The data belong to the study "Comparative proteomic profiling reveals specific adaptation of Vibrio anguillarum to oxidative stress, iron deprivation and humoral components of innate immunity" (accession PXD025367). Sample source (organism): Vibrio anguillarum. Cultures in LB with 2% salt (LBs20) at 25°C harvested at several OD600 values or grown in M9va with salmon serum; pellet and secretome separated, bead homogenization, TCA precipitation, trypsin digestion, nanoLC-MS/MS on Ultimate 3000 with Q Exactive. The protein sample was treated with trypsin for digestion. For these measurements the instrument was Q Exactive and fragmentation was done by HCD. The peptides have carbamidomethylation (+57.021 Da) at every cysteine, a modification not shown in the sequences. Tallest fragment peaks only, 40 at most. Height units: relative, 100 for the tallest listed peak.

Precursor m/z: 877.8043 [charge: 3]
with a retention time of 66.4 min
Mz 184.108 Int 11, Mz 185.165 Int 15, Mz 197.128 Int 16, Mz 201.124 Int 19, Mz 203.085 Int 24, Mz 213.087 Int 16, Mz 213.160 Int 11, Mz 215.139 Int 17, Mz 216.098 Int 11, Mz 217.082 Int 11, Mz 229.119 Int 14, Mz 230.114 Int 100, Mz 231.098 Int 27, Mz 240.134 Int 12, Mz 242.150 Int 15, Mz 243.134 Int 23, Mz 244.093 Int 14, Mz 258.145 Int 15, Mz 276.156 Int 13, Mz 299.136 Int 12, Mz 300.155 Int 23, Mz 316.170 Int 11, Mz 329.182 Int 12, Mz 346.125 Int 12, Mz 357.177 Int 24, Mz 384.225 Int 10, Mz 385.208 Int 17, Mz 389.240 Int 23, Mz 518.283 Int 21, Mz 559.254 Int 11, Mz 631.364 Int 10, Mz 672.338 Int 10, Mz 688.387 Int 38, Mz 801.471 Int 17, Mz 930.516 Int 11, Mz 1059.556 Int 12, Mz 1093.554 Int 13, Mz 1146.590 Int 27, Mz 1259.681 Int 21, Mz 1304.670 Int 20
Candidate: AMLQDIATLTGGTVISEEIGLELEK
Confidence: 99%
Modified residues: none
Monoisotopic mass: 2630.3724 Da
Error: +7.1 ppm
Matched intensity: 47%
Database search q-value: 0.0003
Neutral mass: 2630.391 Da
What each peak is: 276.156 = y2+ | 389.240 = y3+ | 518.283 = y4+ | 631.364 = y5+ | 688.387 = y6+ | 801.471 = y7+ | 930.516 = y8+ | 1059.556 = y9+ | 1146.590 = y10+ | 1259.681 = y11+ | 203.085 = b2+ | 316.170 = b3+ | 559.254 = b5+ | 672.338 = b6+ | 258.145 = y2-H2O+ | 216.098 = internal TGG | 300.155 = internal DIA | 329.182 = internal LTGG | 346.125 = internal SEE | 357.177 = internal LQD